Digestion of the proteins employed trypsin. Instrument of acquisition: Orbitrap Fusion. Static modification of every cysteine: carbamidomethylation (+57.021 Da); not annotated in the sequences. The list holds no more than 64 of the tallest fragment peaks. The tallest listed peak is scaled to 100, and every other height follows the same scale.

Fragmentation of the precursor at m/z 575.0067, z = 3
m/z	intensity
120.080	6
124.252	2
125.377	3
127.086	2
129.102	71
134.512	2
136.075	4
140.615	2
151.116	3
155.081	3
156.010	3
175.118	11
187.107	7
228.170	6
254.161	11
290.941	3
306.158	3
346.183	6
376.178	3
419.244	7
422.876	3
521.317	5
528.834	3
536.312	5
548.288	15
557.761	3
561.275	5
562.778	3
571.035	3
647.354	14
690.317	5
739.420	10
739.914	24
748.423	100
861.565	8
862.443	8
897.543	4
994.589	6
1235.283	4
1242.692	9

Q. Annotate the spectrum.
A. y1 +R at 175.118, y2 +M at 306.158, y3 +L at 419.244, y4 +E at 548.288, y5 +V at 647.354, y7 +NT at 862.443, y11 at 1242.692, y13²⁺ +PR at 748.423, b2 +VK at 228.170, b8 at 861.565, y13-H2O²⁺ at 739.420, y13-NH3²⁺ at 739.914, PR internal at 254.161, PRPVA internal at 521.317

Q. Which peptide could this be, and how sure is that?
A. VKPRPVALNTVELMR (almost certain)

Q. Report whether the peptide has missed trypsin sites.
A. No site was missed.

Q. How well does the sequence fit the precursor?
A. The theoretical m/z is 575.0064, which gives an error of +0.5 ppm.

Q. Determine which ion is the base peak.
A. The ion y13²⁺ gives the peak at m/z 748.423; it corresponds to the last 13 residues (PRPVALNTVELMR), charge 2+.